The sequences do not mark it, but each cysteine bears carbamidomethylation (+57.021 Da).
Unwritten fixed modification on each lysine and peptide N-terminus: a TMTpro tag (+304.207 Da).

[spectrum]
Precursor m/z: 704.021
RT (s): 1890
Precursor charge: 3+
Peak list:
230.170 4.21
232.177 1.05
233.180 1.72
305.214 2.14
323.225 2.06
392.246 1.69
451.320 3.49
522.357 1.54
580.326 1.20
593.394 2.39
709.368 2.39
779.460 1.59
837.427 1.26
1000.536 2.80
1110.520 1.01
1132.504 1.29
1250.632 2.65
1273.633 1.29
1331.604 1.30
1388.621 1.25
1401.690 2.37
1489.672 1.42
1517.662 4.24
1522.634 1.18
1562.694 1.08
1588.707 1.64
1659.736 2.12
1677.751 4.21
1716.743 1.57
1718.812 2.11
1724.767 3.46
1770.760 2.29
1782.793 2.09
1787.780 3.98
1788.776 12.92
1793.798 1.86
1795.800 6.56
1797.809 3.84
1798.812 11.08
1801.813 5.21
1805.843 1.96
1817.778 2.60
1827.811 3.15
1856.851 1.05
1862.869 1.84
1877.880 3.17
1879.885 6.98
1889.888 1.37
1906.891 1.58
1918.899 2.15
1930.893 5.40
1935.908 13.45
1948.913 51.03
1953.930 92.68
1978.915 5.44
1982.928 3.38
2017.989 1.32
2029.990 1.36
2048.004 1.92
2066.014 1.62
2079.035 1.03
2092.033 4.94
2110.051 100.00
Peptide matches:
1. SSTEQSGEAQGEAAK with a sodium ion in place of a proton (+21.982 Da); the site is not settled (prob. 40%)
Ion assignments: 305.214 = tag ion; 392.246 = b1; 451.320 = y1; 522.357 = y2; 580.326 = b3; 593.394 = y3; 709.368 = b4; 779.460 = y5; 837.427 = b5; 1132.504 = b8; 1273.633 = y10; 1331.604 = b10; 1388.621 = b11; 1401.690 = y11; 1489.672 = a12; 1517.662 = b12; 1588.707 = b13; 1659.736 = b14; 1718.812 = y14; 2110.051 = parent

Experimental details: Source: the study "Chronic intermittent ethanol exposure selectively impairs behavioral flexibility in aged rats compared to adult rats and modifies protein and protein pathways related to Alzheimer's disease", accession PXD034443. The sample is from Rattus norvegicus. The sample: material: hippocampus; time: young adult (8 weeks old at start); tmt mix: ethanol gavage and water gavage rats; fraction: 12. The digestion used trypsin. Source instrument: Q Exactive HF.